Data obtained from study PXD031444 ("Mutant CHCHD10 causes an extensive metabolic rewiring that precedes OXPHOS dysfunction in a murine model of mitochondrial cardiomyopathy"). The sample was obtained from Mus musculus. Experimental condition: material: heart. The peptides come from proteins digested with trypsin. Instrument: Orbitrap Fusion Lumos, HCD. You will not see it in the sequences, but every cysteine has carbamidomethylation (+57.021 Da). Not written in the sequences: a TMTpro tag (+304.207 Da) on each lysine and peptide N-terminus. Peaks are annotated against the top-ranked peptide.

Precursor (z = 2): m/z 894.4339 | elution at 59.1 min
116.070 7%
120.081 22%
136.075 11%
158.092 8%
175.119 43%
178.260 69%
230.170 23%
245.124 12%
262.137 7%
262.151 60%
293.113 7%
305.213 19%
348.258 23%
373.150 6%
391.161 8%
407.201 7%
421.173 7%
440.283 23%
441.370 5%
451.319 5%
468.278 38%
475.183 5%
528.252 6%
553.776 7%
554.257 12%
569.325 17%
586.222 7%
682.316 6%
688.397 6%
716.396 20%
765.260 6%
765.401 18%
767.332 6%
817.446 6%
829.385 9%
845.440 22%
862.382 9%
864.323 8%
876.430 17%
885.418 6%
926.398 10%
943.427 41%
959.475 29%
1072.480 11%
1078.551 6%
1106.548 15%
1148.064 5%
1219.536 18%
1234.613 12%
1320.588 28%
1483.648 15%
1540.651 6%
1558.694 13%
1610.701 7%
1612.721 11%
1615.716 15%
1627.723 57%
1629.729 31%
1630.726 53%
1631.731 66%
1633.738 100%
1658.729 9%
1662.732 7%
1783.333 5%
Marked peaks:
  120.081 immonium F
  136.075 immonium Y
  158.092 y1-17
  175.119 y1
  245.124 y2-17
  262.151 y2
  293.113 int YE
  305.213 whole tag
  373.150 int FEN-18
  391.161 int FEN
  421.173 int QYE
  440.283 a1
  468.278 b1
  554.257 y4
  569.325 b2
  682.316 y5
  688.397 a3
  716.396 b3
  817.446 a4
  829.385 y6
  845.440 b4
  926.398 y7-17
  943.427 y7
  959.475 b5
  1072.480 y8
  1078.551 a6
  1106.548 b6
  1219.536 y9
  1234.613 b7
  1320.588 y10
Plausible peptides:
* YTFENFQYESR (confidence 99%)
Modifications: only the fixed ones; Mass error: +2.5 ppm; Cleavages seen: 9 of 10; From protein: Myozenin-2 (Myoz2, Q9JJW5); Location: 68-78; Taxon: Mus musculus